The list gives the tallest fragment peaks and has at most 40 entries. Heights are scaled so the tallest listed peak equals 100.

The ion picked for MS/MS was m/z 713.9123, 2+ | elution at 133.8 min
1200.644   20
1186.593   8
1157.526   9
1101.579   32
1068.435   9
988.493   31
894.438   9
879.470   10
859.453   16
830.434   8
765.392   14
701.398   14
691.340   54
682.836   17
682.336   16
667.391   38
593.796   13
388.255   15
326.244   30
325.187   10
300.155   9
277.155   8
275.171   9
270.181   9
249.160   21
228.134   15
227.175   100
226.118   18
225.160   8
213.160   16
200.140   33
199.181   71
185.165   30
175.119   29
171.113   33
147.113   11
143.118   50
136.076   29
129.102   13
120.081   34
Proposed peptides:
* ILVIEDEQVLQK (confidence 99%)
Backbone bonds with an ion: 7 of 11
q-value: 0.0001
Observed mass: 1425.810 Da
Residues the ladder does not order: D6-V9
Identified fragments:
* 129.102 = y1-H2O+
* 147.113 = y1+
* 199.181 = a2+
* 227.175 = b2+
* 275.171 = y2+
* 326.244 = b3+
* 388.255 = y3+
* 859.453 = y7+
* 988.493 = y8+
* 1101.579 = y9+
* 1200.644 = y10+

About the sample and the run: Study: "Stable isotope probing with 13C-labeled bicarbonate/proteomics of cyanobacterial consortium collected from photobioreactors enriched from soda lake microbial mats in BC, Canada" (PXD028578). Proteolysis: trypsin. MS/MS on Q Exactive, fragmentation by HCD.